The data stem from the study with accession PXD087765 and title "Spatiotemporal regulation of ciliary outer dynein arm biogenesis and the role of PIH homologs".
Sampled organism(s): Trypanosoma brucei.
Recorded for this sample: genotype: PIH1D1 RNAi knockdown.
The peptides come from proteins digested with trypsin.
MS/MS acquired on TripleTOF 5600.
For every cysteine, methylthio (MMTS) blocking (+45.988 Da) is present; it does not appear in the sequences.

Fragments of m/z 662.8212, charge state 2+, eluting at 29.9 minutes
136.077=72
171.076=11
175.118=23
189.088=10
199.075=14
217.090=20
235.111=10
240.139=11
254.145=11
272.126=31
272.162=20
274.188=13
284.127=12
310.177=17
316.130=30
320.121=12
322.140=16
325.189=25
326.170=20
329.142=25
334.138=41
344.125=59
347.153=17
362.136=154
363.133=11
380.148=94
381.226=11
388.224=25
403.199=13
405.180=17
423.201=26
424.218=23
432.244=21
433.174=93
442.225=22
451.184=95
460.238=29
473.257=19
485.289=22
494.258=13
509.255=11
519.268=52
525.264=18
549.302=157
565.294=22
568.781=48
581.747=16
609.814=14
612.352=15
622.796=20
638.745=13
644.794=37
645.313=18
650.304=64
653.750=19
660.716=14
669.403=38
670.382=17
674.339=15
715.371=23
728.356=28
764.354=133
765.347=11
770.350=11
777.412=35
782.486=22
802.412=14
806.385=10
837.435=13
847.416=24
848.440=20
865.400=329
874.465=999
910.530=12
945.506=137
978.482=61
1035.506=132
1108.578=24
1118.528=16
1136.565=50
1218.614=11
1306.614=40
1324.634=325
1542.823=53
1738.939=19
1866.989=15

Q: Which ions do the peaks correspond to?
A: b2-H2O = 171.076, y1 = 175.118, b2 = 189.088, int. TGL-H2O = 254.145, b3-H2O = 272.126, int. TGL = 272.162, y2 = 274.188, b4-H2O = 329.142, b4 = 347.153, y3 = 388.224, a5 = 432.244, b5-H2O = 442.225, b5 = 460.238, y9-H2O 2+ = 509.255, y4 = 519.268, y10 2+ = 568.781, y5 = 650.304, y6 = 764.354, y6 isotope = 765.347, b8 = 806.385, y7 = 865.400, y8 = 978.482, y9 = 1035.506, y10-H2O = 1118.528, y10 = 1136.565, precursor = 1324.634

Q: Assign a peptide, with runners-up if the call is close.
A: STTGLTNMMNVR (secure)

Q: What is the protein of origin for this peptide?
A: fructose-bisphosphatase (1F7.270, Q586C9), residues 290 to 301.

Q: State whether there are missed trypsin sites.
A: None were missed.

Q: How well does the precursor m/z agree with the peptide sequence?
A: Expected m/z 662.8210; deviation +0.3 ppm.

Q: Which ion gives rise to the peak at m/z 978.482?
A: That peak, m/z 978.482, is y8: the last 8 residues (LTNMMNVR), charge 1+.